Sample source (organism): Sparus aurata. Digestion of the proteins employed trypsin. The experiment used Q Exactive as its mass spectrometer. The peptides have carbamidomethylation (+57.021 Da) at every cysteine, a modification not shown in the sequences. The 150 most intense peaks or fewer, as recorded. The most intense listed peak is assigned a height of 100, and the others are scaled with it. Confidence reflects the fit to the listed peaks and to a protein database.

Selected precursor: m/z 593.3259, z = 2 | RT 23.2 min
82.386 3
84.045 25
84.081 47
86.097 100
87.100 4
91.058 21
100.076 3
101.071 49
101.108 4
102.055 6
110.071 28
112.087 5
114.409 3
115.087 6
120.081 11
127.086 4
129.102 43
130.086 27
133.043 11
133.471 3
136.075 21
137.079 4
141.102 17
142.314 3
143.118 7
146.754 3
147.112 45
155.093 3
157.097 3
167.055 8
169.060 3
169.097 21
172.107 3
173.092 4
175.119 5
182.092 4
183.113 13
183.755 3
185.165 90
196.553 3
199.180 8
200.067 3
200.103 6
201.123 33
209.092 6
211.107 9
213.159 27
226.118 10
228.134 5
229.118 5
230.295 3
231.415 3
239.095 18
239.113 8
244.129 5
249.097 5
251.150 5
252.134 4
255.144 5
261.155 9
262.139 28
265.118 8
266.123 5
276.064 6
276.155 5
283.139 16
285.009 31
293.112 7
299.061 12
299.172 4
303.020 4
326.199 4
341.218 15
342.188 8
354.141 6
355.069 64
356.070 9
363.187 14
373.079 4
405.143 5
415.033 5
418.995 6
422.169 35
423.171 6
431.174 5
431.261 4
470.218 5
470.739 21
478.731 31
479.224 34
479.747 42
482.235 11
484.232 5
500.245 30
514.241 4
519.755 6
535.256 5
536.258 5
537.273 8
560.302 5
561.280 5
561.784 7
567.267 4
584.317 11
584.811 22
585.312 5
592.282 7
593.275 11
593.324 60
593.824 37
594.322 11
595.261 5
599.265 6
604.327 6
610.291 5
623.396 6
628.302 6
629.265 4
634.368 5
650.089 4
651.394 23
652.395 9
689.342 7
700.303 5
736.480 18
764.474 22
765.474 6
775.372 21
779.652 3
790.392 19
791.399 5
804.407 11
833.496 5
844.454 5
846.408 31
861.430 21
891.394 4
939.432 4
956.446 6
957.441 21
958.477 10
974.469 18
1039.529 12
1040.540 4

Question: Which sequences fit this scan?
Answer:
1. QGRPIVICDK - 0.95

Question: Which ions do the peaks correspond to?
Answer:
- imm(Q-NH3), 84.045
- imm(K-NH3), 84.081
- imm(L/I), 86.097
- imm(L/I) iso1, 87.100
- a1, 101.071
- imm(K), 101.108
- imm(R-NH3), 112.087
- y1-H2O, 129.102
- y1-NH3, 130.086
- imm(C(cam)), 133.043
- y1, 147.112
- b2-NH3, 169.060
- y2-H2O, 244.129
- y2, 262.139
- b6++, 326.199
- b3, 342.188
- y3-NH3, 405.143
- y3, 422.169
- y3 iso1, 423.171
- y4, 535.256
- precursor-H2O++, 584.317
- precursor-NH3++, 584.811
- precursor-NH3++ iso1, 585.312
- precursor++, 593.324
- precursor++ iso1, 593.824
- precursor++ iso2, 594.322
- a6, 623.396
- b6-NH3, 634.368
- b6, 651.394
- b6 iso1, 652.395
- a7, 736.480
- b7, 764.474
- b7 iso1, 765.474
- y7, 844.454
- b9, 1039.529
- b9 iso1, 1040.540
Probable second peptide in the scan: EVPATEEAVNK/2 at m/z 593.80, with b2 229.118, y2 261.155, y4 431.261, y5 560.302, y6 689.342, y7 790.392, y8 861.430, y9 958.477